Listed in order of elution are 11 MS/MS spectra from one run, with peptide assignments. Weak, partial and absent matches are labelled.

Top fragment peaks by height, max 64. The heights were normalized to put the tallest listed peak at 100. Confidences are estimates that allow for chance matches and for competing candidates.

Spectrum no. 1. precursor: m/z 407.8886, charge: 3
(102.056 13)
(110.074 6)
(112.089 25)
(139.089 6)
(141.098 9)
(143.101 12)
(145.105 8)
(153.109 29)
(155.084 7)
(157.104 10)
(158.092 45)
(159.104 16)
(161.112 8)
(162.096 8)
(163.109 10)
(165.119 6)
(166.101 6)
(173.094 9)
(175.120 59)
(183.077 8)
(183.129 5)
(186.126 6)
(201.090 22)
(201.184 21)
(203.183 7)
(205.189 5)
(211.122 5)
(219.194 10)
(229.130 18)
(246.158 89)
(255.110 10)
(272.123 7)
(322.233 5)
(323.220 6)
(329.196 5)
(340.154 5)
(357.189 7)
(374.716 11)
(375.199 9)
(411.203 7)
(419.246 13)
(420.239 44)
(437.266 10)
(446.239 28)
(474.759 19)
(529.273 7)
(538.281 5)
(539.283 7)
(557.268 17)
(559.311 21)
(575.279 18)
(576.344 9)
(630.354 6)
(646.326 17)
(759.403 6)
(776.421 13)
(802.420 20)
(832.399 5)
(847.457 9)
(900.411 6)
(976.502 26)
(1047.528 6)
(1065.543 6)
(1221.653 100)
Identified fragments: 175.120 is y1+, 246.158 is y2+, 375.199 is y3+, 446.239 is y4+, 575.279 is y5+, 646.326 is y6+, 802.420 is y7+, 420.239 is b1+, 576.344 is b2+, 776.421 is b4+, 847.457 is b5+, 976.502 is b6+, 1047.528 is b7+, 158.092 is y1-NH3+, 229.130 is y2-NH3+, 357.189 is y3-H2O+, 557.268 is y5-H2O+, 559.311 is b2-NH3+, 630.354 is b3-NH3+, 759.403 is b4-NH3+, 1221.653 is parent+, 272.123 is int(AEA), 102.056 is immonium E, 112.089 is immonium R-NH3
Sequence: [iTRAQ8plex]-DRAEAEAR
Conf.: confident, 99%
Precursor neutral mass: 1220.644 Da

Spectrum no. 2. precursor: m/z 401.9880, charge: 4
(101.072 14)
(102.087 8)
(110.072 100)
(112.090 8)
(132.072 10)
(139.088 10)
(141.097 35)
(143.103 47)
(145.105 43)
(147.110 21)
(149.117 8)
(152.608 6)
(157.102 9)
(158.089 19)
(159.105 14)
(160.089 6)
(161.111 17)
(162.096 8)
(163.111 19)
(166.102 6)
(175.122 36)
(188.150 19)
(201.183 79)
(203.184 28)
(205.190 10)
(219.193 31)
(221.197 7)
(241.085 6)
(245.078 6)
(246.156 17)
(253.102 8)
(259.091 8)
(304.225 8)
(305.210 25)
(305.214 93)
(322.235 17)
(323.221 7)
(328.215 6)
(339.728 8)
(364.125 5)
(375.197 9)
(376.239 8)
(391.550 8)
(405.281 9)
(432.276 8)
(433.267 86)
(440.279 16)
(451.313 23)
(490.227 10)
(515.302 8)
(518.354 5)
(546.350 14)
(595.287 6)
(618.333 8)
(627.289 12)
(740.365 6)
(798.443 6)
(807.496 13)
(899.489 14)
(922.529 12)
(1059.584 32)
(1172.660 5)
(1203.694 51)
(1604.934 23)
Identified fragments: 451.313 is y1+, 339.728 is y3++, 807.496 is y4+, 922.529 is y5+, 1059.584 is y6+, 1172.660 is y7+, 433.267 is b1+, 546.350 is b2+, 798.443 is b4+, 405.281 is a1+, 518.354 is a2+, 110.072 is immonium H, 305.210 is whole tag
Sequence: [iTRAQ8plex]-QLHDEARK[iTRAQ8plex]
Conf.: confident, 99%
Precursor neutral mass: 1603.923 Da

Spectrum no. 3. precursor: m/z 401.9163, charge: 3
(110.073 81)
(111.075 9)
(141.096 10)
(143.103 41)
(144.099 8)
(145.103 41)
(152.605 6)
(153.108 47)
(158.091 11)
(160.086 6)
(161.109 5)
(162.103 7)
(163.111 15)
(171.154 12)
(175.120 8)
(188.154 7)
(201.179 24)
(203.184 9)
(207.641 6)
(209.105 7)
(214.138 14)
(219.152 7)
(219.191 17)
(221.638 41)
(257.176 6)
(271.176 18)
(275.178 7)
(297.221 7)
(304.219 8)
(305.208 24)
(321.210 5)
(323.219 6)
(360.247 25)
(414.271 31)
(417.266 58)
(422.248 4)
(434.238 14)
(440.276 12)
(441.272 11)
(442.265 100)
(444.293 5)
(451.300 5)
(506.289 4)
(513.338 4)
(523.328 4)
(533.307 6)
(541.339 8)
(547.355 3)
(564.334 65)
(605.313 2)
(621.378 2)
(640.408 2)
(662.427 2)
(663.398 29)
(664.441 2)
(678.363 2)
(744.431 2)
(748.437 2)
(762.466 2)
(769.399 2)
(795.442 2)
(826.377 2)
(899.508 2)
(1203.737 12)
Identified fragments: 175.120 is y1+, 221.638 is y4++, 541.339 is y5+, 271.176 is y5++, 663.398 is b3+, 762.466 is b4+, 158.091 is y1-NH3+, 1203.737 is parent+
Sequence: [iTRAQ8plex]-MARVPLGR
Conf.: leaning, 70%
Precursor neutral mass: 1202.727 Da

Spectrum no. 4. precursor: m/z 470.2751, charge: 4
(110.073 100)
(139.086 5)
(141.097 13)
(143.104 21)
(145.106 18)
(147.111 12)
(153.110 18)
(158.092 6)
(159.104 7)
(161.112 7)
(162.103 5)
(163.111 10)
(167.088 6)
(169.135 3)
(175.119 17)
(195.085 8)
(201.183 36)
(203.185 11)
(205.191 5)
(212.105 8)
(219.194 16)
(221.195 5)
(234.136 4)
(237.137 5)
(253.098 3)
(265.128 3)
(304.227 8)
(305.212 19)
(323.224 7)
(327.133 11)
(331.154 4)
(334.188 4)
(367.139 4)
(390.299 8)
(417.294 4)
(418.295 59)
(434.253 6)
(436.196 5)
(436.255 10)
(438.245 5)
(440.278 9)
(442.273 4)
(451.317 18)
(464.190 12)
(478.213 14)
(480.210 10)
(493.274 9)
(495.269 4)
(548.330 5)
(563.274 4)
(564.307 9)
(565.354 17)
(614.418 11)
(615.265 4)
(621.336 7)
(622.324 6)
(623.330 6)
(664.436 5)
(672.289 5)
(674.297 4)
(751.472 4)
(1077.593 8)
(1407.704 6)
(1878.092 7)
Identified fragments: 451.317 is y1+, 565.354 is y2+, 664.436 is y3+, 564.307 is y7++, 418.295 is b1+, 614.418 is b3+, 751.472 is b4+, 1077.593 is b7+, 548.330 is y2-NH3+, 390.299 is a1+, 334.188 is int(PVH), 464.190 is int(HPND), 110.073 is immonium H, 305.212 is whole tag
Sequence: [iTRAQ8plex]-IPVHPNDHVNK[iTRAQ8plex]
Conf.: confident, 99%
Precursor neutral mass: 1877.071 Da

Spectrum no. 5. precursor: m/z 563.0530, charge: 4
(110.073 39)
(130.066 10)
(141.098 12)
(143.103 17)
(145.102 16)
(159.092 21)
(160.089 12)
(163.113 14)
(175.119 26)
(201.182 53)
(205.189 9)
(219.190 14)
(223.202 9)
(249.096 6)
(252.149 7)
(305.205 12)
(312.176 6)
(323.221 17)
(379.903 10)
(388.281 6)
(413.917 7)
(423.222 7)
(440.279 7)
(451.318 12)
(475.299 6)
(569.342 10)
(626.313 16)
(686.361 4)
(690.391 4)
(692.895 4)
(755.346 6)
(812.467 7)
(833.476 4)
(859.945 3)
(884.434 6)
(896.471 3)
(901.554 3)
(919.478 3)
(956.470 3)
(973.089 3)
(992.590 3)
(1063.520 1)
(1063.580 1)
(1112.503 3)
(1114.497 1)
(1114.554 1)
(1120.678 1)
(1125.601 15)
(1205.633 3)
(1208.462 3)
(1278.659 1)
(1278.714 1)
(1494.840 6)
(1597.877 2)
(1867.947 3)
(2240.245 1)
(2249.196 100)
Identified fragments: 175.119 is y1+, 312.176 is y2+, 626.313 is y4+, 755.346 is y5+, 1112.503 is y8+, 569.342 is b4++, 379.903 is b4+++, 1494.840 is b7+, 1120.678 is b4-NH3+, 896.471 is b9-H2O++, 110.073 is immonium H, 159.092 is immonium W
Sequence: [iTRAQ8plex]-RK[iTRAQ8plex]EDEVEEWQHR
Conf.: fairly confident, 90%
Precursor neutral mass: 2248.183 Da

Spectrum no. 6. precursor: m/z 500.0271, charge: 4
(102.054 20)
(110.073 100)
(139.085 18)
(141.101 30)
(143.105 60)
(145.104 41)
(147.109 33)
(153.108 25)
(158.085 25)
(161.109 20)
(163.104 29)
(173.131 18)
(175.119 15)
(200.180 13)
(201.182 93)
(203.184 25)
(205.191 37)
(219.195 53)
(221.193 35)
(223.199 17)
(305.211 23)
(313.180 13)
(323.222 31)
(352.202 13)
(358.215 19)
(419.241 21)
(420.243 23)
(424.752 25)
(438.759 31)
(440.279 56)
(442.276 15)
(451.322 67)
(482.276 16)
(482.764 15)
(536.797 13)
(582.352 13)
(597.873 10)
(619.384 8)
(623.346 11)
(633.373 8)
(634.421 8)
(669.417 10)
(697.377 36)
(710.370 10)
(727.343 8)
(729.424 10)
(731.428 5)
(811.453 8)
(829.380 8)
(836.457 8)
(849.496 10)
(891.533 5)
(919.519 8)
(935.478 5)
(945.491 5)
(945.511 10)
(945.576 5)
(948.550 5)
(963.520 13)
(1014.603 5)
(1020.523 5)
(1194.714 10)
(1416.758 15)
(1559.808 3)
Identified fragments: 451.322 is y1+, 582.352 is y2+, 697.377 is y3+, 729.424 is b4+, 963.520 is b6+, 945.511 is b6-H2O+, 110.073 is immonium H, 305.211 is whole tag
Sequence: [iTRAQ8plex]-RPGNFSHSLDMK[iTRAQ8plex]
Conf.: confident, 99%
Precursor neutral mass: 1996.079 Da

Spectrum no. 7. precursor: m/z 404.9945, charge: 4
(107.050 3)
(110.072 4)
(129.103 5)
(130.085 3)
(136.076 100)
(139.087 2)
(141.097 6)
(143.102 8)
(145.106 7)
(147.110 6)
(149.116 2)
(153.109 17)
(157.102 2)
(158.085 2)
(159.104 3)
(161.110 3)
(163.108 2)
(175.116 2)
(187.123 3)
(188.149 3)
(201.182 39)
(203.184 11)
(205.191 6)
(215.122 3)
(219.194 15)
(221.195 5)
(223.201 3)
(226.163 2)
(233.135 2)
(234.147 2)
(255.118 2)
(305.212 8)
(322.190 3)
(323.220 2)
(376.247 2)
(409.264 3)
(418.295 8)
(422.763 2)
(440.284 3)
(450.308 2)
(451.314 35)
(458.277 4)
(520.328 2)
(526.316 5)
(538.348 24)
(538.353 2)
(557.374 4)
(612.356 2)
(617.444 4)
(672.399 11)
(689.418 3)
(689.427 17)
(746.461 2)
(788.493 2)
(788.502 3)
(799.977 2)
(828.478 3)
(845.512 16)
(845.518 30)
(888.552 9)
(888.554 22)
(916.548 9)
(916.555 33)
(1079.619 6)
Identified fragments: 451.314 is y1+, 226.163 is y1++, 538.348 is y2+, 418.295 is b1+, 689.427 is b3+, 788.493 is b4+, 845.512 is b5+, 916.555 is b6+, 1079.619 is b7+, 557.374 is b2-NH3+, 672.399 is b3-NH3+, 828.478 is b5-NH3+, 888.554 is a6+, 136.076 is immonium Y, 305.212 is whole tag
Sequence: [iTRAQ8plex]-LRDVGAYSK[iTRAQ8plex]
Conf.: confident, 99%
Precursor neutral mass: 1615.949 Da

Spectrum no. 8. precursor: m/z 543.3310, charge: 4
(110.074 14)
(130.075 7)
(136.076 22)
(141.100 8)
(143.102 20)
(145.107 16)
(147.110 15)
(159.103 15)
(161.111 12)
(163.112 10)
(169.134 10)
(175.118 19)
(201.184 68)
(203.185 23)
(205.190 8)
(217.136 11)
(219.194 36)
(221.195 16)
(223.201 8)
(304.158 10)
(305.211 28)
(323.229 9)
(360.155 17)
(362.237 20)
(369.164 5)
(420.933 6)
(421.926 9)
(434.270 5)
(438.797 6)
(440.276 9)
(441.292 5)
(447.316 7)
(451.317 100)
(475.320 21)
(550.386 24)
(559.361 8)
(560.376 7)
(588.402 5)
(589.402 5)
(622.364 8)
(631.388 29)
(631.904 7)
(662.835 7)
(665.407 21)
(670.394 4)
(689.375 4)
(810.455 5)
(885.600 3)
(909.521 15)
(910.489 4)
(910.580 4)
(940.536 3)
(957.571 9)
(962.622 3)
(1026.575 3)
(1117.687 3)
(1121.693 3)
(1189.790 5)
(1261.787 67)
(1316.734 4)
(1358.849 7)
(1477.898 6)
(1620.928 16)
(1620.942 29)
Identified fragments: 451.317 is y1+, 550.386 is y2+, 665.407 is y3+, 909.521 is y5+, 447.316 is b2++, 1261.787 is b6+, 631.388 is b6++, 1358.849 is b7+, 1620.928 is b9+, 438.797 is b2-NH3++, 360.155 is int(DPF), 305.211 is whole tag
Sequence: [iTRAQ8plex]-K[iTRAQ8plex]RPVGDPFDVK[iTRAQ8plex]
Conf.: confident, 99%
Precursor neutral mass: 2169.295 Da

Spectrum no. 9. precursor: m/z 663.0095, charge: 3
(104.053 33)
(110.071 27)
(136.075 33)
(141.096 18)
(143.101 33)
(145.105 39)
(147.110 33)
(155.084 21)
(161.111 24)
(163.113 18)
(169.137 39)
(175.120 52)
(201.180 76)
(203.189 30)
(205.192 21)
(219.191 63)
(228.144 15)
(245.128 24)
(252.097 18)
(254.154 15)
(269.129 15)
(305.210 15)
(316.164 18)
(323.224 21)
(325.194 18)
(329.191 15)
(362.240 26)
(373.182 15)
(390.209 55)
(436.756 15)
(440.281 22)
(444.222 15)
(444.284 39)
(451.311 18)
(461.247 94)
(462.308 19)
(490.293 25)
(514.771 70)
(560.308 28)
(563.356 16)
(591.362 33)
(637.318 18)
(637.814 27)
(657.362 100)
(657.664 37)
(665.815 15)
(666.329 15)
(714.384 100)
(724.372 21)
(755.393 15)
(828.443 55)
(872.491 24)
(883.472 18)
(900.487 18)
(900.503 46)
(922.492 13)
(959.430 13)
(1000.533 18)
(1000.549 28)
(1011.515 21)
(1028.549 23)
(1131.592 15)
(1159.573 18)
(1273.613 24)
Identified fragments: 175.120 is y1+, 390.209 is y4+, 461.247 is y5+, 560.308 is y6+, 657.362 is y7+, 329.191 is y7++, 714.384 is y8+, 828.443 is y9+, 900.487 is b4+, 1028.549 is b5+, 514.771 is b5++, 1159.573 is b6+, 1273.613 is b7+, 637.318 is b7++, 245.128 is y2-NH3+, 316.164 is y3-NH3+, 373.182 is y4-NH3+, 444.222 is y5-NH3+, 591.362 is b2-NH3+, 883.472 is b4-NH3+, 1011.515 is b5-NH3+, 872.491 is a4+, 1000.549 is a5+, 1131.592 is a6+, 104.053 is immonium M, 136.075 is immonium Y, 305.210 is whole tag, 637.814 is b7++ 13C
Sequence: [iTRAQ8plex]-RFYEQMNGPVAGASR
Conf.: confident, 99%
Precursor neutral mass: 1986.007 Da

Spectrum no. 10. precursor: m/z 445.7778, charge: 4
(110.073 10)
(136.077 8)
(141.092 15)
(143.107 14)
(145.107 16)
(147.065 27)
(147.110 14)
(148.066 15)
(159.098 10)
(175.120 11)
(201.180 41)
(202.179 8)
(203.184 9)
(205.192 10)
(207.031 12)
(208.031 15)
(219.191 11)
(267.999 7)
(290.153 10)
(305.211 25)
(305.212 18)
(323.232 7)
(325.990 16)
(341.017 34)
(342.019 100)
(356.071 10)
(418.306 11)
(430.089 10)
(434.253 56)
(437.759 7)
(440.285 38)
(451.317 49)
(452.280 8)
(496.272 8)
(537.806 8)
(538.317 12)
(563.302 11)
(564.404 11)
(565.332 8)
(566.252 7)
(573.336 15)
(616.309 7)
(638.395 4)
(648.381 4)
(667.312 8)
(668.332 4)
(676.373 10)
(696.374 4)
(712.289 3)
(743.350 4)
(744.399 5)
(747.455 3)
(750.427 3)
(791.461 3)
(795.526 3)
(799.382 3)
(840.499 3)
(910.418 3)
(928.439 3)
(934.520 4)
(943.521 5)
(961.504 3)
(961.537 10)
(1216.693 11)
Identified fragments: 451.317 is y1+, 564.404 is y2+, 434.253 is b1+, 437.759 is b5++, 961.537 is b6+, 537.806 is b7++, 573.336 is b8++, 1216.693 is b9+, 744.399 is b4-NH3+, 943.521 is b6-H2O+, 305.212 is whole tag
Sequence: [iTRAQ8plex]-ERNGLSLAALK[iTRAQ8plex]
Conf.: confident, 99%
Precursor neutral mass: 1779.082 Da

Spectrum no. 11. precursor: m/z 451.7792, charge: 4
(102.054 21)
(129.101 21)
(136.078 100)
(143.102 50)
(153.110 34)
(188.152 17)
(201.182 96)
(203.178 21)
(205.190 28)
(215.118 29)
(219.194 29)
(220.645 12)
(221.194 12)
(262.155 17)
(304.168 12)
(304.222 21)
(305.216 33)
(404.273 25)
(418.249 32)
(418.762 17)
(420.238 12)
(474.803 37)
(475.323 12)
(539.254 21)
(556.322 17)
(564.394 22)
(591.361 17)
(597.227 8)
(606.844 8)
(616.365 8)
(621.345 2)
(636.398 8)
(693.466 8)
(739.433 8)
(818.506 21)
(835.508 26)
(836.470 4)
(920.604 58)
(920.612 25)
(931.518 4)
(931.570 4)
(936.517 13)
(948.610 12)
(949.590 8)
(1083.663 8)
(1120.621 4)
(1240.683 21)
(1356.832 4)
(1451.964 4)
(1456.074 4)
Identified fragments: 564.394 is y2+, 835.508 is b4+, 418.249 is b4++, 948.610 is b5+, 474.803 is b5++, 556.322 is b6++, 1240.683 is b7+, 420.238 is y4-NH3++, 591.361 is b2-NH3+, 931.570 is b5-NH3+, 693.466 is a3+, 102.054 is immonium E, 136.078 is immonium Y
Sequence: [iTRAQ8plex]-FRLNLYELK[iTRAQ8plex]
Conf.: fairly confident, 95%
Precursor neutral mass: 1803.088 Da

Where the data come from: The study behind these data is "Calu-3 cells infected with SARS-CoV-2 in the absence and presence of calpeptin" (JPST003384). The sample analysed here came from Homo sapiens. Proteins were proteolysed with trypsin. Spectrometer: TripleTOF 5600.